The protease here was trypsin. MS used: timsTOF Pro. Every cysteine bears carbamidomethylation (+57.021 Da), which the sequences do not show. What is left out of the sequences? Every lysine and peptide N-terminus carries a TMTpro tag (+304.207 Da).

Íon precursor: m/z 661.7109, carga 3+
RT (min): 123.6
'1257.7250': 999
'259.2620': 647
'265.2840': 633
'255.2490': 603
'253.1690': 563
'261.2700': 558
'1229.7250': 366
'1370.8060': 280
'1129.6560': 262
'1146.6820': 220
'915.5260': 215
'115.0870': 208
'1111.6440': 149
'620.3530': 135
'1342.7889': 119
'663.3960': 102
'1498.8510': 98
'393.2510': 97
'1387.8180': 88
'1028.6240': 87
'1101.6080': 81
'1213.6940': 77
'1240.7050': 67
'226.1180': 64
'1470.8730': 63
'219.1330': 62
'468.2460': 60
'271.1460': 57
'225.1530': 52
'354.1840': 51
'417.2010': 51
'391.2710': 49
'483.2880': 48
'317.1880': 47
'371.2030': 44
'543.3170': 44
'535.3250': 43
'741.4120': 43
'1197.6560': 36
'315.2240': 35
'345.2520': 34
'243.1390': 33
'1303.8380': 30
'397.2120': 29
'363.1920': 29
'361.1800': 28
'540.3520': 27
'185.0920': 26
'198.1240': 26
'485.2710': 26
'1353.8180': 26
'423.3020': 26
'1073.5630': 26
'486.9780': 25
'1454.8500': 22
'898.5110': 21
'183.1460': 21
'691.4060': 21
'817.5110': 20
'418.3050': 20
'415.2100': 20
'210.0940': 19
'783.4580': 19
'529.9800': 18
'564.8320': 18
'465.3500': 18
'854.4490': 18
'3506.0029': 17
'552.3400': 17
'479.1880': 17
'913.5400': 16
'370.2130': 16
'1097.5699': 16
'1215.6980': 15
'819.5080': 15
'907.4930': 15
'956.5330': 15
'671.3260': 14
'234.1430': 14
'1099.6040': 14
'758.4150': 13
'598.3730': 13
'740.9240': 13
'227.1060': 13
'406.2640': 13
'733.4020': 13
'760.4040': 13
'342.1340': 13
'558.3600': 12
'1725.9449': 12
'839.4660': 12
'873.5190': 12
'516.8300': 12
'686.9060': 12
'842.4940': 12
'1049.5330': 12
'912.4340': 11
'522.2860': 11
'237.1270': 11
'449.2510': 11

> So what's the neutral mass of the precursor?
With 1.00728 as the proton mass, (m/z − 1.00728) × 3 = 1982.111 Da.

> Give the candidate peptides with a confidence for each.
LRPEDITQIQPQQL
P(correct): 99%

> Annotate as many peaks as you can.
y4	485.2710
b1	418.3050
b5	915.5260
b6	1028.6240
b7	1129.6560
b8	1257.7250
b9	1370.8060
b10	1498.8510
y2-NH3	243.1390
y3-H2O	370.2130
y4-NH3	468.2460
b4-NH3	783.4580
b5-NH3	898.5110
b5-H2O(2+)	449.2510
b7-H2O	1111.6440
b8-NH3	1240.7050
b8-H2O(2+)	620.3530
b10-H2O(2+)	740.9240
b10-NH3(2+)	741.4120
a8	1229.7250
a10	1470.8730
int PED	342.1340